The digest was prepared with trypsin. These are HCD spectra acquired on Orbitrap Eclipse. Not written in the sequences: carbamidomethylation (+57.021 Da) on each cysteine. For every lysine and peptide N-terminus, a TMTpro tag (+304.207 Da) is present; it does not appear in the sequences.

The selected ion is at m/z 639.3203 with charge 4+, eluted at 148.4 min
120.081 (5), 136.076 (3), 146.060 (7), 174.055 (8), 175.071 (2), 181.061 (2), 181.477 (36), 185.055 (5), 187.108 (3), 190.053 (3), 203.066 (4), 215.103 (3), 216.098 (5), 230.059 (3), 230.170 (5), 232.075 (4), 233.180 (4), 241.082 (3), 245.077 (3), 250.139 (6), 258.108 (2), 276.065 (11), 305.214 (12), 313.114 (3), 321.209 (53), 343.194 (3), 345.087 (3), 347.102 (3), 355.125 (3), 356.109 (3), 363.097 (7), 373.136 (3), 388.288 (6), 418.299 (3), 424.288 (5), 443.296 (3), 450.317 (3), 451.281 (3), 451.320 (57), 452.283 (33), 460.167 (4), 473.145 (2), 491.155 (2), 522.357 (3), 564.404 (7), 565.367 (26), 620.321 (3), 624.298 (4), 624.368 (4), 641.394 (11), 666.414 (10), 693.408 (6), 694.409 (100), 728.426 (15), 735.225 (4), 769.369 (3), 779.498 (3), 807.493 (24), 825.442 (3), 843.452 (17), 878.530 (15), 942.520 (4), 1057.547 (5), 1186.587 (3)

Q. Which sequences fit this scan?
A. FLELACDSQEDVDSW(+3.99)K (90%)

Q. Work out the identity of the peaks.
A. b3 = 694.409, y1 = 451.320, b1 = 452.283, b2 = 565.367, b4 = 807.493, y4 = 843.452, y3 = 728.426, b5 = 878.530, whole tag = 305.214, y2 = 641.394, internal CD = 276.065, a3 = 666.414, internal CDS = 363.097, internal DS-H2O = 185.055, y6 = 1057.547, a1 = 424.288, internal SQ = 216.098, imm(F) = 120.081, y2-NH3 = 624.368, y5 = 942.520, internal DS = 203.066, internal DSQE = 460.167, internal AC = 232.075, y7 = 1186.587, internal DV = 215.103, y4-H2O = 825.442, internal QED = 373.136, a4 = 779.498, internal ED = 245.077, internal DV-CO = 187.108, internal ACD = 347.102, internal CDS-H2O = 345.087, internal QED-H2O = 355.125, internal CDSQ = 491.155, internal DS-CO = 175.071, internal QE = 258.108

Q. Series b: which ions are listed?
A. b1, b2, b3, b4 and b5.